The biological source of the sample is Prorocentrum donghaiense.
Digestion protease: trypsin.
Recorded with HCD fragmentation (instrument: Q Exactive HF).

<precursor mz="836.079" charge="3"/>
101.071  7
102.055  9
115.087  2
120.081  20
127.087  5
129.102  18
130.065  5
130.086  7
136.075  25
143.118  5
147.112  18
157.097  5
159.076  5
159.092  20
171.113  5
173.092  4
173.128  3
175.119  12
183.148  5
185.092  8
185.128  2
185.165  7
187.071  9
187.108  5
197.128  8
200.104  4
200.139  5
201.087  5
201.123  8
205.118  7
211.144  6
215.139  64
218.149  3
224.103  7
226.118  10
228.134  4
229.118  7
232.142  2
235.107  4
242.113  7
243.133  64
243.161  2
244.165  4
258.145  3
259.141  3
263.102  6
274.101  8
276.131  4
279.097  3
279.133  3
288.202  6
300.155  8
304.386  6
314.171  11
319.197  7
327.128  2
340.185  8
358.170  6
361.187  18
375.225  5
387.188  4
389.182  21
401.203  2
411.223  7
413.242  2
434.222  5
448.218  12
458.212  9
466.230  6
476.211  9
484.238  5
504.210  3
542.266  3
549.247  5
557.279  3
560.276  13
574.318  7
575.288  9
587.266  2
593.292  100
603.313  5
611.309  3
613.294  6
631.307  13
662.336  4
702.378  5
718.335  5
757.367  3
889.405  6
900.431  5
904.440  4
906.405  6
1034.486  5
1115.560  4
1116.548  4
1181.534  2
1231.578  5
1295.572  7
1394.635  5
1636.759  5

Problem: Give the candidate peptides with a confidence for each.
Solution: LEASGELAVEIVNM[Oxidation]KEDLDDTAK
Estimated confidence: 0.99

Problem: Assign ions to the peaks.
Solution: 147.11 y1 | 218.15 y2 | 319.20 y3 | 434.22 y4 | 549.25 y5 | 662.34 y6 | 389.18 y7^2+ | 906.41 y8 | 1034.49 y9 | 1181.53 y10 | 1295.57 y11 | 1394.64 y12 | 1636.76 y14 | 243.13 b2 | 314.17 b3 | 401.20 b4 | 587.27 b6 | 129.10 y1-H2O | 130.09 y1-NH3 | 200.14 y2-H2O | 201.12 y2-NH3 | 1231.58 y11-CH4SO | 215.14 a2 | 274.10 internal SGE | 300.16 internal GEL | 387.19 internal SGEL | 102.06 immonium E